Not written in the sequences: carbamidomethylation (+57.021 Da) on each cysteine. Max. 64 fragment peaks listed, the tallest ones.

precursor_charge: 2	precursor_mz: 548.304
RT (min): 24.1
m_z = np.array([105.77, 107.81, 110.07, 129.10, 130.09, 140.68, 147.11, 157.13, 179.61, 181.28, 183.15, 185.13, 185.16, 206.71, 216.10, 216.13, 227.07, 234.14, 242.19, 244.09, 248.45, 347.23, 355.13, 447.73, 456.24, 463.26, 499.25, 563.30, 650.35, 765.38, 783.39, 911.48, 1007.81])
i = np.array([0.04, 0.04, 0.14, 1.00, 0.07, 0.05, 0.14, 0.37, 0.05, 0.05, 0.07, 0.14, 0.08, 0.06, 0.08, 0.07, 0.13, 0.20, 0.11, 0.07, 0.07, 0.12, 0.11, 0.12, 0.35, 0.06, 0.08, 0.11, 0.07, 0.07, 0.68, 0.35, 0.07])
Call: ALKGYTDISK, probability 0.99
Modifications: none
Intensity explained: 75%
Bond coverage: 6 of 9
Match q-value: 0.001
From protein: Transcriptional regulator, LacI family (Fjoh_1259, A5FKI5)
Protein positions: 23-32
Precursor neutral mass: 1094.593 Da
Fragment ions:
129.10 → y1-H2O
130.09 → y1-NH3
147.11 → y1
157.13 → a2
185.13 → b2
216.13 → y2-H2O
234.14 → y2
242.19 → internal LK
347.23 → y3
447.73 → y8-NH3^2
456.24 → y8^2
563.30 → y5
765.38 → y7-H2O
783.39 → y7
911.48 → y8

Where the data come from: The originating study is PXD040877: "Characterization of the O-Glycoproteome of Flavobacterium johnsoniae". The sample comes from Flavobacterium johnsoniae UW101. Digestion protease: trypsin. Instrument | Orbitrap Fusion Lumos.